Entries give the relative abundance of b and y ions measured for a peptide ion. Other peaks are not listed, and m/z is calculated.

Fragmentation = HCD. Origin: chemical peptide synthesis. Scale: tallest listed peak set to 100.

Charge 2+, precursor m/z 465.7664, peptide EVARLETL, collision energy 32
[132.10, 55] = y1
[229.12, 6] = b2
[233.15, 57] = y2
[456.26, 8] = b4
[569.34, 7] = b5
[631.38, 11] = y5
[698.38, 39] = b6
[702.41, 100] = y6
[799.43, 23] = b7
[801.48, 6] = y7

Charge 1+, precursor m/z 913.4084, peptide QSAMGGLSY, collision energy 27
[182.08, 2] = y1
[216.10, 37] = b2
[269.11, 47] = y2
[287.14, 84] = b3
[382.20, 9] = y3
[418.18, 37] = b4
[475.20, 19] = b5
[496.24, 26] = y5
[532.22, 33] = b6
[627.28, 100] = y6
[645.30, 63] = b7
[698.32, 23] = y7
[732.33, 35] = b8
[785.35, 5] = y8

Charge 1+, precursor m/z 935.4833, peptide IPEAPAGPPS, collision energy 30
[203.10, 8] = y2
[211.14, 5] = b2
[300.16, 70] = y3
[340.19, 7] = b3
[357.18, 22] = y4
[411.22, 22] = b4
[428.21, 2] = y5
[508.28, 5] = b5
[525.27, 100] = y6
[579.31, 17] = b6
[596.30, 22] = y7
[636.34, 28] = b7
[733.39, 8] = b8
[822.40, 13] = y9
[830.44, 2] = b9

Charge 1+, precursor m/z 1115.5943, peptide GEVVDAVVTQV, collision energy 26
[246.14, 5] = y2
[286.14, 12] = b3
[347.19, 7] = y3
[385.21, 28] = b4
[446.26, 3] = y4
[500.24, 4] = b5
[545.33, 6] = y5
[571.27, 56] = b6
[670.34, 100] = b7
[769.41, 39] = b8
[870.46, 22] = b9
[998.52, 9] = b10

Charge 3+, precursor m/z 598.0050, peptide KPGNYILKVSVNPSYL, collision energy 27
[132.10, 47] = y1
[226.15, 4] = b2
[295.17, 71] = y2
[337.19, 4] = b6++
[393.73, 1] = b7++
[397.22, 1] = b4
[457.78, 2] = b8++
[479.25, 19] = y4
[507.31, 3] = b9++
[550.83, 6] = b10++
[560.28, 10] = b5
[600.36, 25] = b11++
[657.38, 100] = b12++
[673.37, 11] = b6
[705.91, 4] = b13++
[749.42, 82] = b14++
[786.45, 20] = b7
[830.96, 32] = b15++
[914.55, 2] = b8
[1013.61, 3] = b9
[1100.65, 2] = b10
[1199.71, 2] = b11
[1313.76, 1] = b12

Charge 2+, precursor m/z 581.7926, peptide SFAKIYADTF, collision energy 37
[166.09, 100] = y1
[235.11, 42] = b2
[267.13, 33] = y2
[306.14, 13] = b3
[382.16, 1] = y3
[434.24, 13] = b4
[547.32, 42] = b5
[710.39, 11] = b6
[781.42, 5] = b7
[857.44, 2] = y7
[896.45, 8] = b8
[928.48, 6] = y8

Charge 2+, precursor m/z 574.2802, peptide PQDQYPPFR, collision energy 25
[175.12, 7] = y1
[226.12, 45] = b2
[258.65, 1] = y4++
[322.19, 1] = y2
[341.15, 21] = b3
[419.24, 12] = y3
[469.20, 18] = b4
[516.29, 100] = y4
[525.75, 12] = y8++
[632.27, 30] = b5
[679.36, 27] = y5
[729.32, 6] = b6
[807.41, 22] = y6
[922.44, 93] = y7
[973.44, 4] = b8
[1050.50, 20] = y8

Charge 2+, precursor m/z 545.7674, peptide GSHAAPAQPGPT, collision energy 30
[120.07, 7] = y1
[217.12, 63] = y2
[274.14, 13] = y3
[282.12, 4] = b3
[353.16, 10] = b4
[360.67, 5] = b8++
[371.19, 100] = y4
[409.20, 2] = b9++
[424.19, 48] = b5
[437.71, 2] = b10++
[486.24, 6] = b11++
[521.25, 3] = b6
[592.28, 8] = b7
[667.34, 4] = y7
[720.34, 63] = b8
[874.42, 14] = b10

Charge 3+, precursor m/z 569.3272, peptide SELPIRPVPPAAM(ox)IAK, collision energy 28
[147.11, 7] = y1
[217.08, 48] = b2
[218.15, 3] = y2
[330.17, 8] = b3
[331.23, 1] = y3
[348.71, 2] = b6++
[359.20, 4] = y7++
[397.23, 3] = b7++
[407.73, 28] = y8++
[446.77, 3] = b8++
[495.29, 3] = b9++
[549.31, 3] = y5
[583.84, 2] = y11++
[620.34, 3] = y6
[640.38, 3] = y12++
[688.91, 100] = y13++
[696.40, 2] = b6
[717.40, 22] = y7
[745.45, 29] = y14++
[780.43, 1] = b15++
[793.46, 2] = b7
[809.97, 1] = y15++
[814.45, 13] = y8
[892.53, 22] = b8
[1010.57, 2] = y10

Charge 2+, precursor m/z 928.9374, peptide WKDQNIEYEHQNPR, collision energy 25
[272.17, 52] = y2
[386.21, 27] = y3
[430.21, 21] = b3
[514.27, 24] = y4
[651.33, 57] = y5
[714.34, 25] = y11++
[771.85, 69] = y12++
[780.37, 30] = y6
[785.39, 21] = b6
[835.90, 36] = y13++
[914.44, 19] = b7
[943.44, 48] = y7
[1072.48, 100] = y8
[1077.50, 18] = b8
[1185.56, 28] = y9
[1206.54, 19] = b9
[1299.61, 33] = y10
[1343.60, 20] = b10
[1427.67, 36] = y11
[1542.69, 30] = y12

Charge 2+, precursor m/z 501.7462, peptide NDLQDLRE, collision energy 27
[148.06, 9] = y1
[230.08, 61] = b2
[304.16, 10] = y2
[330.67, 3] = y5++
[343.16, 35] = b3
[387.21, 9] = y6++
[417.25, 34] = y3
[428.22, 2] = b7++
[444.72, 1] = y7++
[471.22, 2] = b4
[532.27, 53] = y4
[586.25, 2] = b5
[660.33, 100] = y5
[773.42, 69] = y6
[855.43, 2] = b7
[888.44, 13] = y7

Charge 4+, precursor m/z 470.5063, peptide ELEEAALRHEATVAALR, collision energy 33
[175.12, 29] = y1
[215.64, 3] = y4++
[243.13, 5] = b2
[265.18, 1] = y5++
[288.20, 22] = y2
[359.24, 55] = y3
[430.28, 100] = y4
[484.27, 2] = y9++
[525.27, 2] = b9++
[529.35, 29] = y5
[562.32, 7] = y10++
[589.79, 2] = b10++
[618.86, 12] = y11++
[625.31, 4] = b11++
[630.39, 27] = y6
[654.38, 20] = y12++
[675.84, 2] = b12++
[689.90, 35] = y13++
[701.43, 15] = y7
[754.42, 10] = y14++
[818.94, 3] = y15++
[830.47, 4] = y8
[967.53, 3] = y9